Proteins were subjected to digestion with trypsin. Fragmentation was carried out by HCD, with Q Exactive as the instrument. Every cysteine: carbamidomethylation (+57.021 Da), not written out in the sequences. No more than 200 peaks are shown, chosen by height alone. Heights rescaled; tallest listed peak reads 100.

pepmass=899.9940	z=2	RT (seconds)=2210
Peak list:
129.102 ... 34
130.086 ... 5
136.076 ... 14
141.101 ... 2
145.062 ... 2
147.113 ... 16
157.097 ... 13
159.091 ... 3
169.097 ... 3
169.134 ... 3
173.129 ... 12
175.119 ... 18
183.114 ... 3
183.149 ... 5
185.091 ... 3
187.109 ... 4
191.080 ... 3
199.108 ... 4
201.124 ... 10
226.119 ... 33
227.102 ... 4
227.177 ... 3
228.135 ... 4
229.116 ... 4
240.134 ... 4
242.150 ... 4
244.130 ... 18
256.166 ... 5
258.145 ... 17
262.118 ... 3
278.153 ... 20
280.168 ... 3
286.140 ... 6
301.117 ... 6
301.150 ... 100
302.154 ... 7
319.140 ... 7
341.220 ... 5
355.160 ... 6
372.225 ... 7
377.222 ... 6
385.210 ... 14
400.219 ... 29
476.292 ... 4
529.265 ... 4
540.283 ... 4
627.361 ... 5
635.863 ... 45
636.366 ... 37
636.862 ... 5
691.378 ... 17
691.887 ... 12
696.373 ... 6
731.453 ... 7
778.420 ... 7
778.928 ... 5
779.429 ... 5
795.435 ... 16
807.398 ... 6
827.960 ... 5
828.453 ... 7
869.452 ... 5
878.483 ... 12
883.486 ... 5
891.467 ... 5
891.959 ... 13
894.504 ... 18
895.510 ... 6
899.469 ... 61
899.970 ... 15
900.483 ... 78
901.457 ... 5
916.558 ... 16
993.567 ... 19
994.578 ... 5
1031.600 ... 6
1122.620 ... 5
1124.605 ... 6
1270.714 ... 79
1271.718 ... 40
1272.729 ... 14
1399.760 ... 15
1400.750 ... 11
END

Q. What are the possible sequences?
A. [+43.0058]-TVGVEPAADGKGVVVVMK
Confidence in the match: 0.90
Lower-ranked matches: n/a

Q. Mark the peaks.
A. 147.113: y1 +K; 278.153: y2 +M; 377.222: y3 +V; 476.292: y4 +V; 731.453: y7 +GVV; 916.558: y9 +GK; 1031.600: y10 +D; 1270.714: y13 +PAA; 635.863: y13^2; 1399.760: y14 +E; 778.420: y16^2 +GV; 827.960: y17^2 +V; 145.062: b1 +[+43.0058]-T; 244.130: b2 +V; 301.150: b3 +G; 400.219: b4 +V; 529.265: b5 +E; 129.102: y1-18; 130.086: y1-17; 627.361: y13-17^2; 691.378: y14-18^2; 226.119: b2-18; 372.225: a4; 891.467: precursor-17^2; 141.101: internal-PA-28; 157.097: internal-VG; 169.097: internal-PA; 199.108: internal-EP-28; 201.124: internal-VE-28; 227.102: internal-EP; 229.116: internal-VE; 240.134: internal-PAA; 256.166: internal-VGV; 286.140: internal-GVE; 355.160: internal-PAAD; 385.210: internal-VGVE; 302.154: b3 isotope; 636.366: y13^2 isotope; 636.862: y13^2 2nd isotope; 778.928: y16^2 isotope; 779.429: y16^2 2nd isotope; 1271.718: y13 isotope; 1272.729: y13 2nd isotope

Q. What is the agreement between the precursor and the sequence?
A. A theoretical m/z of 899.9902 puts the error at +4.2 ppm.

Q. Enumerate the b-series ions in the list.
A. b1, b2, b3, b4 and b5.

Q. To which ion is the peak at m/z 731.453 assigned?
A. The annotation at m/z 731.453 is y7, which stands for the last 7 residues (GVVVVMK), charge 1+.